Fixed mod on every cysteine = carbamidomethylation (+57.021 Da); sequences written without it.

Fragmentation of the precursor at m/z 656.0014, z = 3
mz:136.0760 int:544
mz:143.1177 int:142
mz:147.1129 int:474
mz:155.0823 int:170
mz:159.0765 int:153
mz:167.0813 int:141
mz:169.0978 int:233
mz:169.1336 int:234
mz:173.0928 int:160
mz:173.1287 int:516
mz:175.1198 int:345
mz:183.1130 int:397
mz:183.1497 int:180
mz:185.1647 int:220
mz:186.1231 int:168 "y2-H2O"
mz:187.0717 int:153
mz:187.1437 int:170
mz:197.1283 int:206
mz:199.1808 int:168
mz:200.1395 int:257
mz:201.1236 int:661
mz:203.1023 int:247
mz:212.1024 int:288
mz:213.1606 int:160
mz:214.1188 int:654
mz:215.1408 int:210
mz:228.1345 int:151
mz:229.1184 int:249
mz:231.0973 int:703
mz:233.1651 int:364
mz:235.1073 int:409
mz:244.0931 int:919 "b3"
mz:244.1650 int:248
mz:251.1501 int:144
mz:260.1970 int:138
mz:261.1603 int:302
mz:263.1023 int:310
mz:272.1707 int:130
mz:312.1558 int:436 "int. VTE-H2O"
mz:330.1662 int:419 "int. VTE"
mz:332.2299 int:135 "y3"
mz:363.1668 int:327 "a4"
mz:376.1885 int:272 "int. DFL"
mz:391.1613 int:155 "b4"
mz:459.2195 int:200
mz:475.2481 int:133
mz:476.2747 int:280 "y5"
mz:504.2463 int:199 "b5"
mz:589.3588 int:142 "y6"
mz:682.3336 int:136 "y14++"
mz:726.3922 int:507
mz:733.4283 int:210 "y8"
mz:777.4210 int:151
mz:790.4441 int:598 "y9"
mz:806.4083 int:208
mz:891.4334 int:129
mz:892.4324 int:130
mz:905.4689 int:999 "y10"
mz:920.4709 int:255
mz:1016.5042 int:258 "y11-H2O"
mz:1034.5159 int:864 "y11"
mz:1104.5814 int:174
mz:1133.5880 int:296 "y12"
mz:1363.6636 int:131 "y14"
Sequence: GADFLVTEVEN[+0.9840]GGSLGSKKG
Confidence: near certain
PTMs: deamidation on N11
Monoisotopic mass: 1964.9691 Da
Mass error: +6.7 ppm
Intensity explained: 36%
Backbone bonds with an ion: 12 of 19
Protein match: Pyruvate kinase PKM (PKM, P14618)
Protein positions: 189-208
Neutral mass: 1964.982 Da

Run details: This one is from Homo sapiens. Sample details: material: cell line; strain: OVCAR3. These are HCD spectra.